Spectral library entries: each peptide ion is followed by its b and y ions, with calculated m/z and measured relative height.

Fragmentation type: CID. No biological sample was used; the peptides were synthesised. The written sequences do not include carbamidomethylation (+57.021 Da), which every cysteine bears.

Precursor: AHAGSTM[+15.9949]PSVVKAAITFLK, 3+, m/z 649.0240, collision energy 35
204.136 / 1% y3++
209.103 / 11% b2+
212.601 / 1% b5++
260.197 / 3% y2+
263.124 / 1% b6++
280.140 / 7% b3+
311.202 / 1% y5++
336.642 / 1% b7++
337.162 / 1% b4+
382.239 / 1% y7++
385.169 / 1% b8++
407.265 / 3% y3+
424.194 / 2% b5+
428.685 / 1% b9++
446.287 / 4% y8++
478.219 / 2% b10++
495.821 / 3% y9++
508.313 / 4% y4+
525.242 / 3% b6+
527.753 / 4% b11++
545.355 / 2% y10++
621.397 / 21% y5+
637.398 / 60% y12++
662.838 / 1% b14++
672.277 / 6% b7+
692.434 / 4% y6+
710.915 / 2% y13++
719.380 / 2% b15++
761.439 / 5% y14++
763.471 / 8% y7+
769.903 / 5% b16++
804.955 / 5% y15++
833.466 / 41% y16++
843.438 / 6% b17++
856.362 / 3% b9+
868.984 / 100% y17++
891.566 / 7% y8+
899.980 / 3% b18++
937.514 / 2% y18++
955.430 / 3% b10+
990.635 / 4% y9+
1054.499 / 4% b11+
1089.703 / 1% y10+
1176.735 / 1% y11+
1182.594 / 1% b12+
1273.788 / 2% y12+
1420.823 / 1% y13+

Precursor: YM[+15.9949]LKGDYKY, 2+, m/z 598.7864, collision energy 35
182.081 / 2% y1+
305.157 / 1% b5++
310.176 / 7% y2+
311.106 / 13% b2+
323.148 / 1% y5++
387.195 / 1% y6++
424.190 / 7% b3+
443.737 / 2% y7++
473.239 / 68% y3+
508.250 / 79% b8++
517.255 / 19% y8++
552.285 / 2% b4+
588.266 / 1% y4+
609.307 / 1% b5+
645.288 / 8% y5+
724.333 / 100% b6+
773.383 / 7% y6+
886.467 / 18% y7+
887.397 / 42% b7+
1015.492 / 7% b8+
1033.502 / 1% y8+

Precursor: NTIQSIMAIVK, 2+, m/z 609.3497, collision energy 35
216.098 / 17% b2+
246.181 / 11% y2+
281.175 / 1% y5++
329.182 / 22% b3+
359.265 / 8% y3+
381.233 / 1% y7++
430.302 / 15% y4+
445.262 / 2% y8++
457.241 / 8% b4+
501.804 / 27% y9++
544.273 / 7% b5+
552.328 / 7% y10++
561.343 / 22% y5+
657.357 / 3% b6+
674.427 / 12% y6+
761.459 / 48% y7+
788.397 / 4% b7+
859.434 / 3% b8+
889.518 / 100% y8+
972.518 / 9% b9+
1002.602 / 43% y9+
1071.587 / 7% b10+
1103.649 / 1% y10+

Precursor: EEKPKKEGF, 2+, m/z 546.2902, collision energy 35
166.086 / 9% y1+
223.108 / 6% y2+
352.150 / 17% y3+
353.200 / 7% y6++
417.248 / 64% y7++
480.245 / 4% y4+
481.769 / 49% y8++
484.240 / 26% b4+
612.335 / 16% b5+
705.393 / 100% y6+
740.430 / 9% b6+
869.473 / 13% b7+

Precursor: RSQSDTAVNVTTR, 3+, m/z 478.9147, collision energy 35
175.119 / 5% y1+
189.111 / 1% y3++
230.119 / 1% b4++
238.645 / 4% y4++
244.140 / 4% b2+
276.167 / 16% y2+
287.633 / 3% b5++
295.666 / 19% y5++
338.156 / 8% b6++
345.201 / 29% y6++
372.199 / 8% b3+
373.675 / 47% b7++
377.214 / 92% y3+
380.719 / 6% y7++
423.209 / 85% b8++
431.243 / 10% y8++
459.231 / 12% b4+
476.283 / 1% y4+
488.757 / 2% y9++
529.765 / 85% b10++
532.273 / 5% y10++
580.289 / 28% b11++
590.326 / 100% y5+
596.302 / 6% y11++
639.818 / 6% y12++
675.306 / 14% b6+
689.394 / 20% y6+
746.343 / 58% b7+
760.431 / 3% y7+
845.411 / 18% b8+
861.479 / 1% y8+
959.454 / 5% b9+
976.506 / 1% y9+
1058.522 / 1% b10+

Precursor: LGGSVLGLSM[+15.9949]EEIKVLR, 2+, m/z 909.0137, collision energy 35
288.203 / 11% y2+
315.166 / 1% b4+
387.271 / 21% y3+
414.235 / 13% b5+
515.366 / 33% y4+
517.289 / 8% y8++
527.319 / 8% b6+
560.805 / 7% y9++
584.340 / 2% b7+
617.347 / 7% y10++
628.450 / 24% y5+
645.858 / 28% y11++
697.424 / 12% b8+
702.400 / 31% y12++
751.934 / 24% y13++
757.493 / 20% y6+
765.416 / 3% b15++
784.456 / 3% b9+
795.450 / 26% y14++
852.472 / 27% y16++
886.536 / 45% y7+
931.492 / 1% b10+
1033.571 / 20% y8+
1060.534 / 3% b11+
1120.603 / 80% y9+
1189.577 / 10% b12+
1233.687 / 32% y10+
1290.709 / 100% y11+
1302.661 / 13% b13+
1403.793 / 48% y12+
1430.756 / 5% b14+
1529.824 / 9% b15+
1589.893 / 1% y14+
1642.908 / 19% b16+
1646.915 / 1% y15+

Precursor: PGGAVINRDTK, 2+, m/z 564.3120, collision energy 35
212.103 / 6% b3+
248.160 / 32% y2+
283.140 / 14% b4+
317.169 / 1% y5++
363.187 / 1% y3+
382.208 / 11% b5+
383.222 / 2% b8++
423.246 / 1% y7++
440.735 / 4% b9++
458.764 / 1% y8++
487.275 / 8% y9++
491.259 / 4% b10++
495.293 / 7% b6+
515.786 / 7% y10++
519.289 / 4% y4+
609.336 / 1% b7+
633.331 / 14% y5+
746.416 / 22% y6+
765.437 / 2% b8+
845.484 / 11% y7+
880.464 / 100% b9+
916.521 / 2% y8+
973.543 / 2% y9+
981.511 / 9% b10+
1030.564 / 3% y10+

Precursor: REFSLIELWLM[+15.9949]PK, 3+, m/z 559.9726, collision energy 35
217.113 / 1% b3++
244.166 / 19% y2+
286.151 / 1% b2+
317.171 / 1% b5++
345.686 / 12% y5++
373.713 / 11% b6++
391.201 / 76% y3+
402.228 / 15% y6++
433.219 / 2% b3+
438.235 / 30% b7++
466.749 / 11% y7++
494.777 / 45% b8++
504.285 / 74% y4+
520.251 / 5% b4+
523.291 / 8% y8++
579.833 / 2% y9++
587.816 / 70% b9++
623.349 / 1% y10++
633.336 / 19% b5+
644.358 / 100% b10++
690.364 / 88% y5+
696.883 / 1% y11++
717.876 / 51% b11++
746.420 / 17% b6+
761.405 / 1% y12++
766.403 / 1% b12++
803.448 / 18% y6+
875.462 / 44% b7+
932.491 / 11% y7+
988.546 / 19% b8+
1045.575 / 1% y8+
1158.659 / 1% y9+
1174.625 / 4% b9+
1287.710 / 1% b10+
1434.745 / 1% b11+

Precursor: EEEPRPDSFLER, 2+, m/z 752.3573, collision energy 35
259.092 / 1% b2+
304.162 / 1% y2+
388.135 / 1% b3+
417.246 / 1% y3+
427.188 / 1% b7++
432.217 / 1% y7++
485.188 / 1% b4+
510.267 / 1% y8++
544.238 / 1% b9++
558.793 / 100% y9++
564.314 / 1% y4+
600.780 / 1% b10++
623.315 / 12% y10++
641.289 / 3% b5+
651.346 / 43% y5+
665.302 / 1% b11++
687.836 / 24% y11++
738.342 / 1% b6+
766.373 / 1% y6+
853.369 / 27% b7+
863.426 / 16% y7+
940.401 / 1% b8+
1019.527 / 1% y8+
1087.469 / 1% b9+
1116.580 / 1% y9+
1200.553 / 3% b10+
1245.622 / 1% y10+
1329.596 / 9% b11+
1374.665 / 1% y11+